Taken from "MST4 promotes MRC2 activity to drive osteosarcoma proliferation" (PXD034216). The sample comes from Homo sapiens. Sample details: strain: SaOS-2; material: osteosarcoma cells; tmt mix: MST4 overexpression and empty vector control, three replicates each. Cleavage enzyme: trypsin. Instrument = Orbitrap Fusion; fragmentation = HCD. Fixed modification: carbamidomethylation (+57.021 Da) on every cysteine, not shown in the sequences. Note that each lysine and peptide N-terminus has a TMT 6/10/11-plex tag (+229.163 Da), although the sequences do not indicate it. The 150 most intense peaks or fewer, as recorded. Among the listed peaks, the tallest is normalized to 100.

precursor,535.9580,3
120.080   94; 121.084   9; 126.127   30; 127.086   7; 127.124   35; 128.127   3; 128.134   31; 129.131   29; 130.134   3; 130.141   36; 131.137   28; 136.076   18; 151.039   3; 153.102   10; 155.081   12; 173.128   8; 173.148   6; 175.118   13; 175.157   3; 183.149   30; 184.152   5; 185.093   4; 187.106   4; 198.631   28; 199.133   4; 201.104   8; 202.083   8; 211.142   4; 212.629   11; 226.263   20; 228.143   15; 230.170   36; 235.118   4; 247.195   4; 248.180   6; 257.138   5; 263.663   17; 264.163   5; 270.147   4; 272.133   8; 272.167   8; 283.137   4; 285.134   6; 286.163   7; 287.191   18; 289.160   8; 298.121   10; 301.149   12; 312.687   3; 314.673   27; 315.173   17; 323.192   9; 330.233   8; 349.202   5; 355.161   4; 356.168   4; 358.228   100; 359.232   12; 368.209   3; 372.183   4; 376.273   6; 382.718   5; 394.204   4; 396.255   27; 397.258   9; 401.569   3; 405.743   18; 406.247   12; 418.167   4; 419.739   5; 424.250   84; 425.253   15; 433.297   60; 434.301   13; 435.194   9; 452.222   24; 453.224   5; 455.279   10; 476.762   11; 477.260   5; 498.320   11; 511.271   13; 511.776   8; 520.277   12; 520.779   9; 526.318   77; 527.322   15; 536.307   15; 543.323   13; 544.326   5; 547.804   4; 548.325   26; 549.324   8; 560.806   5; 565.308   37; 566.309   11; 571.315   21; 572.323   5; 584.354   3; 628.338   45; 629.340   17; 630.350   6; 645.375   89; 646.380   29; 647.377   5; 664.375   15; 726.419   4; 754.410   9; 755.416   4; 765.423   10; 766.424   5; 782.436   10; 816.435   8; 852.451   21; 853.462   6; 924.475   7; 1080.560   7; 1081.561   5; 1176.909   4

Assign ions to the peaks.
175.118 = y1, 289.160 = y2, 452.222 = y3, 565.308 = y4, 664.375 = y5, 765.423 = y6, 852.451 = y7, 358.228 = b1, 455.279 = b2, 526.318 = b3, 754.410 = b5, 272.133 = y2-NH3, 435.194 = y3-NH3, 924.475 = b7-H2O, 330.233 = a1, 498.320 = a3, 726.419 = a5, 136.076 = immonium Y, 230.170 = cleaved tag, 126.127 = tag reporter, 127.124 = tag reporter, 128.127 = tag reporter, 128.134 = tag reporter, 129.131 = tag reporter, 130.134 = tag reporter, 130.141 = tag reporter, 131.137 = tag reporter, 359.232 = b1 13C, 453.224 = y3 13C, 527.322 = b3 13C, 566.309 = y4 13C, 755.416 = b5 13C, 766.424 = y6 13C

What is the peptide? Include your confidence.
QPAPMSTVLYNR [0.99]

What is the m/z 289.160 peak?
m/z 289.160 represents y2, namely the last 2 residues (NR), charge 1+.

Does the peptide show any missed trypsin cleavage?
Missed sites: 0.